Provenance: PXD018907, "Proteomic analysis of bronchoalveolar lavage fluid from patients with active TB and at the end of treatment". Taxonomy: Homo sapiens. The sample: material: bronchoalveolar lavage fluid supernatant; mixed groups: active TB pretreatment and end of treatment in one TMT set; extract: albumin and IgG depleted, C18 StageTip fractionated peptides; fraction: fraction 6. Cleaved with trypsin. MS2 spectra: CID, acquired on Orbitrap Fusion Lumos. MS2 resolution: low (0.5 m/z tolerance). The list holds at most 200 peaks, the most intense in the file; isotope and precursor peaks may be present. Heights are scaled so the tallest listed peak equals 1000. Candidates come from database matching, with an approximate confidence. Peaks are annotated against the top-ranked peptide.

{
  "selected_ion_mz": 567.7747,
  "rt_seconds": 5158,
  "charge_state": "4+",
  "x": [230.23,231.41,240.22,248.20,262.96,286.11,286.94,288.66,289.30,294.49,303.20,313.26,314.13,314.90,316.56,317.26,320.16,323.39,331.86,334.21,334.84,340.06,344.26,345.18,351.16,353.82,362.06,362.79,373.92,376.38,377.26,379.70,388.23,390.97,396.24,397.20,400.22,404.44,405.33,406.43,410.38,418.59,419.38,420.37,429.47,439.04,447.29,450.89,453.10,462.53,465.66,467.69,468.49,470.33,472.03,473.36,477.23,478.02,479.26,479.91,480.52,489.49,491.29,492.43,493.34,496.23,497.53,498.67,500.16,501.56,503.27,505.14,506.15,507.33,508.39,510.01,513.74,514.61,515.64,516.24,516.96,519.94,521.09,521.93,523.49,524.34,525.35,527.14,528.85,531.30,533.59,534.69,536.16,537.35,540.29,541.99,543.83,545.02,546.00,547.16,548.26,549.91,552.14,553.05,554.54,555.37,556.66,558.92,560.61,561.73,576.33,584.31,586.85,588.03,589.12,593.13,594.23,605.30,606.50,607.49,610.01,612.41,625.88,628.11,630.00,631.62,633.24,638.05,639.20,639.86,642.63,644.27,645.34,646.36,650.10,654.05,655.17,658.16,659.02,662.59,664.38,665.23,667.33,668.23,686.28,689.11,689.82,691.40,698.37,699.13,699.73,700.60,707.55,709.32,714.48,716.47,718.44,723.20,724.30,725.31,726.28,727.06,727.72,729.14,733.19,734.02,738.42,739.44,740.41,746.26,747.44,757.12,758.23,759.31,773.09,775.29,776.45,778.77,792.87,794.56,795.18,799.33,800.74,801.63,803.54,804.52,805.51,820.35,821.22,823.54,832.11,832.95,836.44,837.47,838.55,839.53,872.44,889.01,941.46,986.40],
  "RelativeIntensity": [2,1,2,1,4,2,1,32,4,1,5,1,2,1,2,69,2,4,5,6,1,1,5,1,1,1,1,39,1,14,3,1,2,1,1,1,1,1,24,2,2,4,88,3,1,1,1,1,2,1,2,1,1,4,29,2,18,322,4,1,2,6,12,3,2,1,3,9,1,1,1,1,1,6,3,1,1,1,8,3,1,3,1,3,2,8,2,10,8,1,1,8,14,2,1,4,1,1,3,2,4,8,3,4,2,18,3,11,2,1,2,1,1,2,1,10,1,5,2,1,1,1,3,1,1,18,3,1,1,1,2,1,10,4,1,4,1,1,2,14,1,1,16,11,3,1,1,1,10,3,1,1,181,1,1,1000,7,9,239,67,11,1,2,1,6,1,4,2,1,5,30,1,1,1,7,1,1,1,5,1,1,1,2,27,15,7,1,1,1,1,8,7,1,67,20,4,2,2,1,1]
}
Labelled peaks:
362.79 → b4++
419.38 → b5++
707.55 → y10-H2O++
716.47 → y10++
724.30 → b4
725.31 → b4 13C
747.44 → b10++
801.63 → y12++
837.47 → b5
838.55 → b5 13C
Candidates:
- [TMT6plex]-NYC[Carbamidomethyl]GLPGEYWLGNDK[TMT6plex] and an aluminium ion in place of three protons (+23.958 Da), position not fixed by the fragments: 0.90
Source protein: Fibrinogen beta chain (FGB, P02675) | Residues: 314-328 | Measured neutral mass: 2267.070 Da